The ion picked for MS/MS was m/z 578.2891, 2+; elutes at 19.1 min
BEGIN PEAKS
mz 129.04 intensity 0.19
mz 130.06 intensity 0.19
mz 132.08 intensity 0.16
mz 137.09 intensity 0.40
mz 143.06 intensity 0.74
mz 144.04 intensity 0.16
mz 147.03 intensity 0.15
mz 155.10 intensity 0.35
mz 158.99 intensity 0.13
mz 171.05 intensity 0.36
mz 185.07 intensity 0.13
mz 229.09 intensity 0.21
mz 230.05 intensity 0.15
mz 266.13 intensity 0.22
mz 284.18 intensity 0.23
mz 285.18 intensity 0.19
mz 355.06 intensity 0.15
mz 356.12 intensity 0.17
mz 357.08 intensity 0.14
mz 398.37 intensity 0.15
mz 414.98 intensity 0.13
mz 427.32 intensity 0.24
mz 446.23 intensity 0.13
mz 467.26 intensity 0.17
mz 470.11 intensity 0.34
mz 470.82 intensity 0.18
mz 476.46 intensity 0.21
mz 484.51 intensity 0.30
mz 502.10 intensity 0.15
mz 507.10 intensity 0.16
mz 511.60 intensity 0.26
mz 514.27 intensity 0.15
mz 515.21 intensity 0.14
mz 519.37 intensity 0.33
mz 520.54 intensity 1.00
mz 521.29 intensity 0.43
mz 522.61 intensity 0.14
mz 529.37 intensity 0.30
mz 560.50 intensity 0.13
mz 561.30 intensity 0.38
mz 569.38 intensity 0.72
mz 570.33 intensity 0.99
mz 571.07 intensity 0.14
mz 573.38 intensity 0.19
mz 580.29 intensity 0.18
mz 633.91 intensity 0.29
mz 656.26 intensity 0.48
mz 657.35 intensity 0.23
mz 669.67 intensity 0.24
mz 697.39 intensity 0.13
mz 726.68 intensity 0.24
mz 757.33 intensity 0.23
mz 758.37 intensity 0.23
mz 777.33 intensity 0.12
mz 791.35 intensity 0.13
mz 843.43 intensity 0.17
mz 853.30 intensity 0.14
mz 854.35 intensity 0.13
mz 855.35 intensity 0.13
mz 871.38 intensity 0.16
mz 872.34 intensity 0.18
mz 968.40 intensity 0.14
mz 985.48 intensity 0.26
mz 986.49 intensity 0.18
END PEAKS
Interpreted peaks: 137.09 (y1-H2O), 143.06 (a2), 155.10 (y1), 171.05 (b2), 266.13 (y2-H2O), 284.18 (y2), 470.11 (y4), 656.26 (y6), 657.35 (y6 isotope), 757.33 (y7), 871.38 (y8), 872.34 (b9), 968.40 (y9-NH3), 985.48 (y9), 986.49 (y9 isotope)
Candidate peptides: {"GLNNTSVGEEK(+8)": "99%"}
Elemental formula: C40[13C]6H78N12[15N]2O20 | Calculated monoisotopic mass: 1154.5659 Da | Backbone bonds with an ion: 7 of 10 | Protein match: Putative glucokinase-2 (EMI2, Q04409) | Residues: 46-56 | Observed mass: 1154.564 Da

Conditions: Material from Saccharomyces cerevisiae was analysed. The study asks whether the conserved aspartic protease Ddi1 helps repair DNA-protein crosslinks in budding yeast. Chromatin from yeast lacking WSS1 and DDI1, complemented with either wild-type DDI1 or the protease-dead ddi1-D220A and treated with hydroxyurea, was compared by SILAC proteomics. Sample details: material: chromatin fraction. Proteins were proteolysed with trypsin. Instrument = Orbitrap Fusion; fragmentation = HCD. Fragment masses are of low resolution, good to about 0.5 m/z.